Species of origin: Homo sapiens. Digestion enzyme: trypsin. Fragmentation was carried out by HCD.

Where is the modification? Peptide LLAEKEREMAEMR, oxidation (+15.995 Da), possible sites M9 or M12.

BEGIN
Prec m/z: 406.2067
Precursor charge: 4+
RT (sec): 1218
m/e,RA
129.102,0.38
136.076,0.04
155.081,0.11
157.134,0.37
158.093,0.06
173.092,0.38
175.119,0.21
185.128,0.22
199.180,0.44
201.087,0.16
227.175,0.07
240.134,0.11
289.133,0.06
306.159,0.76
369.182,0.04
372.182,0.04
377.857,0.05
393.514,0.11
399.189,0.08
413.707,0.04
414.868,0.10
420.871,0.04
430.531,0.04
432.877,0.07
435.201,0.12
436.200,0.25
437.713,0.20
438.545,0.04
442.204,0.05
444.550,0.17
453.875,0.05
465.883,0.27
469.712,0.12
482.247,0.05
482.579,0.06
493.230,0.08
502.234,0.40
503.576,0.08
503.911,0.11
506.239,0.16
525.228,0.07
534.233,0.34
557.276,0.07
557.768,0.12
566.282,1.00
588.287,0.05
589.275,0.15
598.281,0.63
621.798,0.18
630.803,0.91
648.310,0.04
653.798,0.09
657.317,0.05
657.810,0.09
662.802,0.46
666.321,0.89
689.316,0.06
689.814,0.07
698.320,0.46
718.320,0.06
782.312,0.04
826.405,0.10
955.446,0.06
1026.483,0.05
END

The modified site is M9, giving LLAEKEREM[+15.9949]AEMR. Fits M9, not M12: y2 at 306.159, y3 at 435.201 and y4 at 506.239.

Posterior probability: 99%
Ion assignments:
175.12,y1
306.16,y2
435.20,y3
506.24,y4
782.31,y6
469.71,y7++
534.23,y8++
598.28,y9++
399.19,y9+++
662.80,y10++
442.20,y10+++
698.32,y11++
465.88,y11+++
503.58,y12+++
227.18,b2
158.09,y1-NH3
289.13,y2-NH3
718.32,y6-CH4SO
437.71,y7-CH4SO++
502.23,y8-CH4SO++
525.23,y8-H2O++
566.28,y9-CH4SO++
589.28,y9-H2O++
630.80,y10-CH4SO++
653.80,y10-H2O++
666.32,y11-CH4SO++
689.32,y11-H2O++
689.81,y11-NH3++
199.18,a2
503.91,y12+++ isotope